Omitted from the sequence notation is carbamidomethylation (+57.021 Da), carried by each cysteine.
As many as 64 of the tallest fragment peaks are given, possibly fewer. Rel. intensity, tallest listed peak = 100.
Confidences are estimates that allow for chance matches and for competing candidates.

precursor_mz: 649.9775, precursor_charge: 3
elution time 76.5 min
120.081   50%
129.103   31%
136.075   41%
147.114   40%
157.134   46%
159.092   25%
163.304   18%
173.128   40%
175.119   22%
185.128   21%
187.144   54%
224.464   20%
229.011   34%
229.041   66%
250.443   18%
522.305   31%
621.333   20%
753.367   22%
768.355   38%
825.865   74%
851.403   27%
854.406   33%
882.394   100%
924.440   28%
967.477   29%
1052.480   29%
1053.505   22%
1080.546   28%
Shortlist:
* ALLDFERHDDDELGFR: very likely
Mods: none | Elemental formula: C85H126N24O29 | Calculated mass: 1946.9123 Da | Share of listed intensity explained: 40% | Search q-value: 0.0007 | Organism: Homo sapiens | Observed mass: 1946.911 Da | Order taken from the database: A1-L2, F5-D9, E12-F15
Identified fragments:
120.081   50% [Imm-F]
129.103   31% [?]
136.075   41% [?]
147.114   40% [?]
157.134   46% [a2]
159.092   25% [?]
163.304   18% [?]
173.128   40% [?]
175.119   22% [y1]
185.128   21% [b2]
187.144   54% [?]
224.464   20% [?]
229.011   34% [?]
229.041   66% [?]
250.443   18% [?]
522.305   31% [?]
621.333   20% [y5]
753.367   22% [?]
768.355   38% [y12(2+)]
825.865   74% [y13(2+)]
851.403   27% [y7]
854.406   33% [?]
882.394   100% [y14(2+)]
924.440   28% [?]
967.477   29% [?]
1052.480   29% [?]
1053.505   22% [?]
1080.546   28% [?]

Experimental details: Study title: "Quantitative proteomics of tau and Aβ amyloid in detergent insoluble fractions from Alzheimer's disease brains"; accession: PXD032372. The sample is from Homo sapiens. The sample: material: frontal cortex; clinical group: Alzheimer's disease. Protein digestion was performed with trypsin. Fragmentation by HCD; spectra measured on Orbitrap Eclipse.